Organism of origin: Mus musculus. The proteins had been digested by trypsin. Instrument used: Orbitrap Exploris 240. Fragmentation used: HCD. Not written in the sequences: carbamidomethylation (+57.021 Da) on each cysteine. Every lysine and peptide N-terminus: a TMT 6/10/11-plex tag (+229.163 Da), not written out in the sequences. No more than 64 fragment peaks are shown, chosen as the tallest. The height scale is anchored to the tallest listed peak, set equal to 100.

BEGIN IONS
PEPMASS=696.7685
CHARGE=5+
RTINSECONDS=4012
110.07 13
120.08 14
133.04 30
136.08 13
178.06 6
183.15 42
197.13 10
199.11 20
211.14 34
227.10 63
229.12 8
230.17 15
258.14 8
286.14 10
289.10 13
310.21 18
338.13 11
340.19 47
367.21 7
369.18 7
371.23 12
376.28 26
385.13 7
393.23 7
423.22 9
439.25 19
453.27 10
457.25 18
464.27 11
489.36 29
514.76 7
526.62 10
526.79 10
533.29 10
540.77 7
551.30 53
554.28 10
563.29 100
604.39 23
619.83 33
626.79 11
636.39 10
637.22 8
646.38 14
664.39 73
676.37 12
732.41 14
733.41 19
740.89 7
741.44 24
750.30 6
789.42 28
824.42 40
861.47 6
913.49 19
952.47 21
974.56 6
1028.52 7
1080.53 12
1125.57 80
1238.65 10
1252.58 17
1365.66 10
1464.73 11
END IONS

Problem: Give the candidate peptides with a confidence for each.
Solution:
  YASICQQN[Deamidated]GIVPIVEPEILPDGDHDLK, 95%

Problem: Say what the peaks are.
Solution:
- imm H, 110.07
- imm C(cam), 133.04
- imm Y, 136.08
- PI-CO internal, 183.15
- VP internal, 197.13
- EP-CO internal, 199.11
- PI internal, 211.14
- EP internal, 227.10
- VE internal, 229.12
- intact tag, 230.17
- N[Deamidated]GI internal, 286.14
- CQ internal, 289.10
- IVP internal, 310.21
- PEI internal, 340.19
- y(4)(2+), 371.23
- y(1), 376.28
- PDGD internal, 385.13
- b(1), 393.23
- PIVE internal, 439.25
- PEIL internal, 453.27
- y(6)(2+), 457.25
- b(2), 464.27
- y(2), 489.36
- y(7)(2+), 514.76
- y(12)(3+), 526.62
- b(3)-H2O, 533.29
- b(3), 551.30
- y(8)-H2O(2+), 554.28
- y(8)(2+), 563.29
- y(3), 604.39
- y(9)(2+), 619.83
- a(4), 636.39
- PDGDHD internal, 637.22
- b(4)-H2O, 646.38
- b(4), 664.39
- y(10)(2+), 676.37
- y(11)(2+), 740.89
- y(4), 741.44
- y(12)(2+), 789.42
- b(5), 824.42
- y(6), 913.49
- b(6), 952.47
- y(7), 1028.52
- b(7), 1080.53
- y(8), 1125.57
- y(9), 1238.65
- b(9), 1252.58
- b(10), 1365.66
- b(11), 1464.73

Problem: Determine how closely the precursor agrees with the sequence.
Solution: That is an error of 0.0 ppm, since the calculated m/z is 696.7685.

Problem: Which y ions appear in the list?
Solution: y1, y2, y3, y4, y6, y7, y8, y9, y10, y11 and y12.

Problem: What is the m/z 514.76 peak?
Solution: m/z 514.76 is y(7)(2+): the last 7 residues (DGDHDLK), charge 2+.

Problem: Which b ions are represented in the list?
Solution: b1, b2, b3, b4, b5, b6, b7, b9, b10 and b11.